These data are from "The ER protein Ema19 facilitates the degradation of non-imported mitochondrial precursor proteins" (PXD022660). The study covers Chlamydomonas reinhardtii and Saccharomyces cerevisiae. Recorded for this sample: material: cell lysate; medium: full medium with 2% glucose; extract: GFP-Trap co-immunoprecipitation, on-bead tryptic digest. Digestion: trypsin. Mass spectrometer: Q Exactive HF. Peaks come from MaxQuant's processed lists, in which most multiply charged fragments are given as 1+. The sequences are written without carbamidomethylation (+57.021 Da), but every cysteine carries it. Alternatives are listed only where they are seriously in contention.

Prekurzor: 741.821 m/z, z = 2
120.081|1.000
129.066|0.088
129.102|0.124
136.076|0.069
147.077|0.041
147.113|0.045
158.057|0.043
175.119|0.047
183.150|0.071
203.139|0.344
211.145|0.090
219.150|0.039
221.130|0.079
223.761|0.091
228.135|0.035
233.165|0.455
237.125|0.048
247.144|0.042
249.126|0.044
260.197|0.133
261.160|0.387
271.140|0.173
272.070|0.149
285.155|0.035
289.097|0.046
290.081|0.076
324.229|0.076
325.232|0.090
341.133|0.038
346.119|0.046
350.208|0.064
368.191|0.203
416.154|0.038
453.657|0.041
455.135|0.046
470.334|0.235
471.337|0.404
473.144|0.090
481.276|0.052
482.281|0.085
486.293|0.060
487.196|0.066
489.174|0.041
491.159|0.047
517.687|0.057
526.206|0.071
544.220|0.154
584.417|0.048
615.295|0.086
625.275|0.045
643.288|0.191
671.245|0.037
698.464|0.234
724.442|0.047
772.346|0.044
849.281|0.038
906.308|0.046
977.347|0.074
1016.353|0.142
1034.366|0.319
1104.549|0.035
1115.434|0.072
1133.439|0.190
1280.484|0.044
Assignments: y2 203.14; y3 350.21; b2 290.08; b4 491.16; b7 849.28; b8 906.31; b9 977.35; b10 1034.37; b11 1133.44; b2-18 272.07; b4-18 473.14; b6-18 671.25; b10-18 1016.35; b11-18 1115.43; int. AGV 228.14; int. GAGV 285.16; int. CGA 289.10; int. CGAG 346.12; int. PTCGA 487.20; int. PTCGAG 544.22; immonium F 120.08
Match: ECSNPTCGAGVFLA
ID confidence: 99%
Mods: only the fixed ones
Intensity explained: 41%
Bond coverage: 8 of 13
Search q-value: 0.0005
Order taken from the database: E1-C2, S3-N4, P5-C7, L13-A14